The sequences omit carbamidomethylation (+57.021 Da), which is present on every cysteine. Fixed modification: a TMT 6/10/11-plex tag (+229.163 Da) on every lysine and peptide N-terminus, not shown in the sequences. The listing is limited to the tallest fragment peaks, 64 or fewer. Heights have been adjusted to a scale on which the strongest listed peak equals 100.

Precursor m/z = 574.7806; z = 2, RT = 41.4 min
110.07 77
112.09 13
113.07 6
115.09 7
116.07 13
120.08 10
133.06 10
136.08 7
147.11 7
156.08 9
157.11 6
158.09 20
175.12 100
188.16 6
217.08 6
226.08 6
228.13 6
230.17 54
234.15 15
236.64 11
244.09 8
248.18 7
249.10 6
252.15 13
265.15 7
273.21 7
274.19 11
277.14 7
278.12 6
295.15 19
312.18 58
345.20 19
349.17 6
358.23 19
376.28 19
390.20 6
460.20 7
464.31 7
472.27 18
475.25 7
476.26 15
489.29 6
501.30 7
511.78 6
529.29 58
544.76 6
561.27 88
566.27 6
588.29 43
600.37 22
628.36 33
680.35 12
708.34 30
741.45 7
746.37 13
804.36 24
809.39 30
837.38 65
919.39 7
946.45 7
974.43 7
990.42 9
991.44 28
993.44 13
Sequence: DTDFEHR
Estimated probability: 95%
Modifications: only the fixed ones
Elemental formula: C46[13C]4H74N13[15N]O17
Precursor error: +0.5 ppm
Intensity explained: 57%
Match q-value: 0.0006
Taxon: Homo sapiens
Observed mass: 1147.547 Da
Stretches of unproven order: T2-D3
Annotation: [(110.07, "Imm-H"), (112.09, "Imm-R-NH3"), (120.08, "Imm-F"), (157.11, "y1-H2O"), (158.09, "y1-NH3"), (175.12, "y1"), (217.08, "int(TD)"), (230.17, "intact tag"), (295.15, "y2-NH3"), (312.18, "y2"), (345.20, "b1"), (561.27, "b3"), (566.27, "p-NH3(2+)"), (588.29, "y4"), (680.35, "a4"), (708.34, "b4"), (804.36, "y6"), (809.39, "a5"), (837.38, "b5")]

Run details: The sample is from Homo sapiens. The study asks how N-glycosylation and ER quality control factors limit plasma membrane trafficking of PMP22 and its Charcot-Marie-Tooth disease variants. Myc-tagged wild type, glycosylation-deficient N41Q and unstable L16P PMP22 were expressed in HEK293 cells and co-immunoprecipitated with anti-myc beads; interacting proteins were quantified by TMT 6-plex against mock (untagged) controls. Conditions of this sample: strain: HEK293; material: cell lysate; treatment: anti-myc co-immunoprecipitation (PMP22 bait); extract: anti-myc immunoprecipitate; method: TMT 6-plex, MudPIT LC-MS/MS. The proteins underwent trypsin digestion. The method of fragmentation was HCD.